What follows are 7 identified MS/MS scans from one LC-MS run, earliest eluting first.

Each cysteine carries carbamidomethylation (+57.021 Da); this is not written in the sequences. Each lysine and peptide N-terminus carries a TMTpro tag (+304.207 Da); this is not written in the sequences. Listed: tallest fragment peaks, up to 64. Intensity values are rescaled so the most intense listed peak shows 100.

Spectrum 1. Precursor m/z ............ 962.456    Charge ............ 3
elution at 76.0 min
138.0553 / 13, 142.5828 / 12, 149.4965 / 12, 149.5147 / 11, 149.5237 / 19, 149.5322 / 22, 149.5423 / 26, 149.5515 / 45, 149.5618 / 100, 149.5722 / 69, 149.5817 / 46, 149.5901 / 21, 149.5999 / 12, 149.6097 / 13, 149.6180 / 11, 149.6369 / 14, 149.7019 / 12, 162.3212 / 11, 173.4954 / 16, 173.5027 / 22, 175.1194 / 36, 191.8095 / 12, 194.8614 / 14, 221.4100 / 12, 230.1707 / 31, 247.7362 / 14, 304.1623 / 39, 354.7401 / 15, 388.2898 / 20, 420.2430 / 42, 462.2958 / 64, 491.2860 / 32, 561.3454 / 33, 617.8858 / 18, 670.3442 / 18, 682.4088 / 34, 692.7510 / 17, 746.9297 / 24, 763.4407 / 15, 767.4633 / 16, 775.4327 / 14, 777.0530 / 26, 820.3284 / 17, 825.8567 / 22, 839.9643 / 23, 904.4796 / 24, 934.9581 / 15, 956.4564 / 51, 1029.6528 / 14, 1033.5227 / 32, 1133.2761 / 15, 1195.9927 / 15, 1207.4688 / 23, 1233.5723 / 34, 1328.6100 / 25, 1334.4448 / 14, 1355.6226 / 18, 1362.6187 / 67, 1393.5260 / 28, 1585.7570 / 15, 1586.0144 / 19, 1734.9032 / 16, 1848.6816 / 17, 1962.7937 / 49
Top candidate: DAKPTLEEGEEEEEEEEER [secure]
Peak identities: y1+ = 175.1194; y2+ = 304.1623; b1+ = 420.2430; b3++ = 462.2958; b2+ = 491.2860; b5++ = 561.3454; b6++ = 617.8858; b7++ = 682.4088; b8++ = 746.9297; b9++ = 775.4327; y6+ = 820.3284; b10++ = 839.9643; b11++ = 904.4796; p-H2O+++ = 956.4564; b13++ = 1033.5227; y9+ = 1207.4688; y18++ = 1233.5723; y11+ = 1393.5260; y16+ = 1962.7937

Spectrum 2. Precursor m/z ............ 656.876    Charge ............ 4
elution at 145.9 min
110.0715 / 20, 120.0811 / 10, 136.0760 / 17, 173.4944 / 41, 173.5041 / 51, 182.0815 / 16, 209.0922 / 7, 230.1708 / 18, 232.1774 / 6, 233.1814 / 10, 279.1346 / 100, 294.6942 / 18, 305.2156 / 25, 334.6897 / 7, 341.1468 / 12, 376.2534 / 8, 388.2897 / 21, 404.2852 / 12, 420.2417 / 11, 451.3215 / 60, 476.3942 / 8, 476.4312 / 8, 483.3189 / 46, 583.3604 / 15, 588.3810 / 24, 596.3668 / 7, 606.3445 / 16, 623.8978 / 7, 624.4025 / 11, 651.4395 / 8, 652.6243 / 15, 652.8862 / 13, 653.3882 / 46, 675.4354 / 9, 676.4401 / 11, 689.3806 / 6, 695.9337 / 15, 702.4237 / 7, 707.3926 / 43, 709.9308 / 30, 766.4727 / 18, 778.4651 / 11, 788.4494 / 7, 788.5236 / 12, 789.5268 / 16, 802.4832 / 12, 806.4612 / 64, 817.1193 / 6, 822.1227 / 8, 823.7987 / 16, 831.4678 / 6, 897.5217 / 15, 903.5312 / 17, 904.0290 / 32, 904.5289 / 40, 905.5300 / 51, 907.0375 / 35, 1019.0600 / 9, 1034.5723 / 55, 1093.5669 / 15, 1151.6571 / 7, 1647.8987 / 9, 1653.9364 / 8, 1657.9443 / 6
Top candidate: DLKPENLLFDENHK [secure]
Peak identities: Imm-H = 110.0715; Imm-F = 120.0811; y2++ = 294.6942; cleaved tag = 305.2156; internal-PEN = 341.1468; b1+ = 420.2417; y1+ = 451.3215; b3++ = 483.3189; y2+ = 588.3810; b5++ = 596.3668; p-NH3++++ = 652.6243; b6++ = 653.3882; y3+ = 702.4237; b7++ = 709.9308; b8++ = 766.4727; y4+ = 831.4678; b10++ = 897.5217; b12++ = 1019.0600; y6+ = 1093.5669

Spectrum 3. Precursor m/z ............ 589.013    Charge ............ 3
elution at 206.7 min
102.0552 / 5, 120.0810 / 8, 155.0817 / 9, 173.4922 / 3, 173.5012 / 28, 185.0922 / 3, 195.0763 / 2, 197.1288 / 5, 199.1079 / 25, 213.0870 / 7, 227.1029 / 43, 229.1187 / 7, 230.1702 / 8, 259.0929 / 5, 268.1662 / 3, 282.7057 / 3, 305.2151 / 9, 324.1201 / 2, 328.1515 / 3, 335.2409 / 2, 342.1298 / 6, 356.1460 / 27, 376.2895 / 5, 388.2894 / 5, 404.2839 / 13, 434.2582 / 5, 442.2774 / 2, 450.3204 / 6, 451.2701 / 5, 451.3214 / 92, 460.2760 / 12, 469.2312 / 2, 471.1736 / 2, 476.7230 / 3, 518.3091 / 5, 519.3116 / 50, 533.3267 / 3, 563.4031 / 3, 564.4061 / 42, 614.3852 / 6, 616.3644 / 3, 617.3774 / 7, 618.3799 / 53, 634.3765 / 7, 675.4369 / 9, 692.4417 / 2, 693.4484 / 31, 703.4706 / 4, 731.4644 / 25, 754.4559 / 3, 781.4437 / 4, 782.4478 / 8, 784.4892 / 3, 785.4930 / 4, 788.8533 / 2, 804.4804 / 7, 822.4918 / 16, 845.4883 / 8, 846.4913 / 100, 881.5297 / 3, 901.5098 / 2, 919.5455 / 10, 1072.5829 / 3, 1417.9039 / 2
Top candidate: VDVLDPEELK [secure]
Peak identities: Imm-E = 102.0552; internal-DP-CO = 185.0922; internal-PE-CO = 199.1079; internal-DP = 213.0870; internal-PE = 227.1029; internal-LD = 229.1187; internal-EE = 259.0929; y2++ = 282.7057; cleaved tag = 305.2151; internal-DPE-H2O = 324.1201; internal-DPE = 342.1298; internal-PEE = 356.1460; a1+ = 376.2895; b1+ = 404.2839; y5-H2O++ = 451.2701; y1+ = 451.3214; y5++ = 460.2760; internal-PEEL = 469.2312; internal-DPEE = 471.1736; b2+ = 519.3116; y2+ = 564.4061; b3+ = 618.3799; y3-H2O+ = 675.4369; y3+ = 693.4484; a4+ = 703.4706; b4+ = 731.4644; y4-H2O+ = 804.4804; y4+ = 822.4918; b5+ = 846.4913; y5+ = 919.5455; b7+ = 1072.5829

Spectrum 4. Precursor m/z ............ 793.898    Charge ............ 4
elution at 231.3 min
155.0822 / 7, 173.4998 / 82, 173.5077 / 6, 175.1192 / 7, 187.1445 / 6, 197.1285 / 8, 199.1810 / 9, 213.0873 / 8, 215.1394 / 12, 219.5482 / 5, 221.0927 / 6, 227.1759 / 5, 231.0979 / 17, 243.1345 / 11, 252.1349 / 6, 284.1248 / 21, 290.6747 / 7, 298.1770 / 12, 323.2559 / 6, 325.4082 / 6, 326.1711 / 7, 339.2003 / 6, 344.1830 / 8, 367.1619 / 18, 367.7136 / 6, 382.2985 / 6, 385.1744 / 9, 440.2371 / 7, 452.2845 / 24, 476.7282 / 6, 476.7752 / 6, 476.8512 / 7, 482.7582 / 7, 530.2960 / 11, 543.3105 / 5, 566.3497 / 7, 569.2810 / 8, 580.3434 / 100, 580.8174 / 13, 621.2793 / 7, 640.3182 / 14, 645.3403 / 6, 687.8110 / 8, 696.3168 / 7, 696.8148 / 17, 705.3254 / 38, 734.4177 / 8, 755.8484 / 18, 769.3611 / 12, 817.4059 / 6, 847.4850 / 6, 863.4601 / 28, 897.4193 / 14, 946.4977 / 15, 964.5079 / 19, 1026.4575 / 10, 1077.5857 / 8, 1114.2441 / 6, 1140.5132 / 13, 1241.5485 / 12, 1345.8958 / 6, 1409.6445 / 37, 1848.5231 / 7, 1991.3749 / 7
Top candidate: FQPGETLTEILETPATNEQEAEHQR [secure]
Peak identities: internal-PG = 155.0822; y1+ = 175.1192; internal-TL-CO = 187.1445; internal-TL-H2O = 197.1285; internal-IL-CO = 199.1810; internal-ET-H2O = 213.0873; internal-TL = 215.1394; internal-IL = 227.1759; internal-ET = 231.0979; internal-EI = 243.1345; internal-PGE = 284.1248; internal-ETL-H2O = 326.1711; internal-ETL = 344.1830; internal-PGET = 385.1744; y3+ = 440.2371; b1+ = 452.2845; y4+ = 569.2810; b2+ = 580.3434; y10++ = 621.2793; y5+ = 640.3182; y12-H2O++ = 696.3168; y12-NH3++ = 696.8148; y12++ = 705.3254; b4+ = 734.4177; y13++ = 755.8484; y6+ = 769.3611; b5+ = 863.4601; y7+ = 897.4193; b6-H2O+ = 946.4977; b6+ = 964.5079; y8+ = 1026.4575; b7+ = 1077.5857; y9+ = 1140.5132; y10+ = 1241.5485; y12+ = 1409.6445

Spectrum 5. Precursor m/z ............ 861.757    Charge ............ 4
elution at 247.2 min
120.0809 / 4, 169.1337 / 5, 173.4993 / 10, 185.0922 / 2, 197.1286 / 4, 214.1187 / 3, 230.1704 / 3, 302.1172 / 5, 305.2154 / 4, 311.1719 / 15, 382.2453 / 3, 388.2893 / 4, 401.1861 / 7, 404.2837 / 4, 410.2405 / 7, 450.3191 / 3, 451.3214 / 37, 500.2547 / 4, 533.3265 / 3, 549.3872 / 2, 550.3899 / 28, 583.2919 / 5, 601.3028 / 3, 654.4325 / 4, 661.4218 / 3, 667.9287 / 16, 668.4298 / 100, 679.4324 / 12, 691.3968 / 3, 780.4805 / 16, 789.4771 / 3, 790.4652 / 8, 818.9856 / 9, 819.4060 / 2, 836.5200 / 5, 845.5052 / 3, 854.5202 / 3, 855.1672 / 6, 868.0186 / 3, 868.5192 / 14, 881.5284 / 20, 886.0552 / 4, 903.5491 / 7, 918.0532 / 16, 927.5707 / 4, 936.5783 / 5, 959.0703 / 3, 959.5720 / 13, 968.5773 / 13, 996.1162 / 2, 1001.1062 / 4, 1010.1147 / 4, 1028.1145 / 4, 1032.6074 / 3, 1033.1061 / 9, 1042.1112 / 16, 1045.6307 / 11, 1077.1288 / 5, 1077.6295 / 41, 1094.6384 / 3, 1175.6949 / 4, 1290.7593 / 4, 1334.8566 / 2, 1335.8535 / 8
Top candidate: VETGVLKPGM(+15.99)VVTFAPVNVTTEVK [secure]
Peak identities: Imm-F = 120.0809; internal-PV-CO = 169.1337; internal-PV = 197.1286; internal-VN = 214.1187; internal-PGM(+15.99) = 302.1172; cleaved tag = 305.2154; internal-PVN = 311.1719; internal-PGM(+15.99)V = 401.1861; b1+ = 404.2837; internal-PVNV = 410.2405; y1+ = 451.3214; internal-PGM(+15.99)VV = 500.2547; b2+ = 533.3265; y2+ = 550.3899; internal-PGM(+15.99)VVT = 601.3028; y3-H2O+ = 661.4218; b7++ = 668.4298; y3+ = 679.4324; b4+ = 691.3968; y4+ = 780.4805; b5+ = 790.4652; b10++ = 818.9856; b11++ = 868.5192; y5+ = 881.5284; b6+ = 903.5491; b12++ = 918.0532; b13-H2O++ = 959.5720; b13++ = 968.5773; b14-H2O++ = 1033.1061; b14++ = 1042.1112; b15++ = 1077.6295; y7+ = 1094.6384; b17++ = 1175.6949; y9+ = 1290.7593; b7+ = 1335.8535

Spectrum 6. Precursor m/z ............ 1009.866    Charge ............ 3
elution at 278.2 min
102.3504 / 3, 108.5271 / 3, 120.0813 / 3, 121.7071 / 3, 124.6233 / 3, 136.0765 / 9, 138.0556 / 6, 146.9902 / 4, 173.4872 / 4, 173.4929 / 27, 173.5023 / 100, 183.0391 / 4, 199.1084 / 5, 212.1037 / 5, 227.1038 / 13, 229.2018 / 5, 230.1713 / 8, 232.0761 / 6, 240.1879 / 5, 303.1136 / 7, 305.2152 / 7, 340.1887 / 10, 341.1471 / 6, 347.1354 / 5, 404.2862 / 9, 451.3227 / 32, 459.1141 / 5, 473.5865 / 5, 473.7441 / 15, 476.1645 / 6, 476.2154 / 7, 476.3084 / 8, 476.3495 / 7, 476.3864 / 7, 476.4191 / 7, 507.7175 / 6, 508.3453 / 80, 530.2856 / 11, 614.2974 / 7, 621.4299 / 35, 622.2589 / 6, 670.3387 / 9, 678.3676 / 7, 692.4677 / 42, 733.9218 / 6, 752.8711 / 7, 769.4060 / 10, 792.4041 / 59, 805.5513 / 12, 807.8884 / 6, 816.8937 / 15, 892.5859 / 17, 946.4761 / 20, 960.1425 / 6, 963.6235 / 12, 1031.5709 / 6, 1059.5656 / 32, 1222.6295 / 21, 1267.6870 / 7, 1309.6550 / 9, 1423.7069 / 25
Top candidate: VCNNPGLYSNPELCAAASLALGK [secure]
Peak identities: Imm-Y = 136.0765; internal-PE-CO = 199.1084; internal-NP = 212.1037; internal-PE = 227.1038; internal-CA = 232.0761; internal-CAA = 303.1136; cleaved tag = 305.2152; internal-PEL = 340.1887; internal-NPE = 341.1471; b1+ = 404.2862; y1+ = 451.3227; y2+ = 508.3453; y3+ = 621.4299; b3+ = 678.3676; y4+ = 692.4677; b4+ = 792.4041; y5+ = 805.5513; y6+ = 892.5859; b6+ = 946.4761; y7+ = 963.6235; a7+ = 1031.5709; b7+ = 1059.5656; b8+ = 1222.6295; b9+ = 1309.6550; b10+ = 1423.7069

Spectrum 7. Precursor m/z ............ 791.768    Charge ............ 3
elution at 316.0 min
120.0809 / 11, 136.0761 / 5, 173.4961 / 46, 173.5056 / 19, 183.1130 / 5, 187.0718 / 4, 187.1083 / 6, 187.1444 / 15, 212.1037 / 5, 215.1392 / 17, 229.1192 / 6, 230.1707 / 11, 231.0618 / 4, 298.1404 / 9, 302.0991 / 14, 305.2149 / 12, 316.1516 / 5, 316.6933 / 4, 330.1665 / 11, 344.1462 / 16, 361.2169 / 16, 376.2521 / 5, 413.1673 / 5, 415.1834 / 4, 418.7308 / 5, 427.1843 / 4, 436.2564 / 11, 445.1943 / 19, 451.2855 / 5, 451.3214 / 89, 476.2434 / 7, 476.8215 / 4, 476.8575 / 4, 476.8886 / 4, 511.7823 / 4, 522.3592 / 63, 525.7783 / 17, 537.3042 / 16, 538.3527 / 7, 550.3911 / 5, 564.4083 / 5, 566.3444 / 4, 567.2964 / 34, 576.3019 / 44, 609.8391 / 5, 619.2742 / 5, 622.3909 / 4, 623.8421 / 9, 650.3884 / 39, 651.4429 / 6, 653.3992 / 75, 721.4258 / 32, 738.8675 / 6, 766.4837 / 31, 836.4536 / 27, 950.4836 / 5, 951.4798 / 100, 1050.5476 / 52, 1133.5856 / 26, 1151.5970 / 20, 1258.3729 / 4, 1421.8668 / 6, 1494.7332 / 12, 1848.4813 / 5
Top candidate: MTLADDVTLDDLIMAK [secure]
Peak identities: internal-AD = 187.0718; internal-TL-CO = 187.1444; internal-TL = 215.1392; internal-LD = 229.1192; internal-DD = 231.0618; internal-DVT-H2O = 298.1404; internal-ADD = 302.0991; cleaved tag = 305.2149; internal-DVT = 316.1516; internal-TLD = 330.1665; internal-LDD = 344.1462; internal-LADD = 415.1834; b1+ = 436.2564; internal-TLDD = 445.1943; y1+ = 451.3214; y2+ = 522.3592; b2+ = 537.3042; a3+ = 622.3909; b3+ = 650.3884; y3+ = 653.3992; b4+ = 721.4258; y4+ = 766.4837; b5+ = 836.4536; b6+ = 951.4798; b7+ = 1050.5476; b8-H2O+ = 1133.5856; b8+ = 1151.5970; b11+ = 1494.7332

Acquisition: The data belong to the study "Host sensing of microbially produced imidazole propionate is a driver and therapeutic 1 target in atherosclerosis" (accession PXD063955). Source organism: Mus musculus. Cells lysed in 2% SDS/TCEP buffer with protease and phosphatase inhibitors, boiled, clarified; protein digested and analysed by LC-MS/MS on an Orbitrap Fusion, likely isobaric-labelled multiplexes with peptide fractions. Digestion: trypsin. Instrument used: Orbitrap Fusion. Fragmentation used: HCD.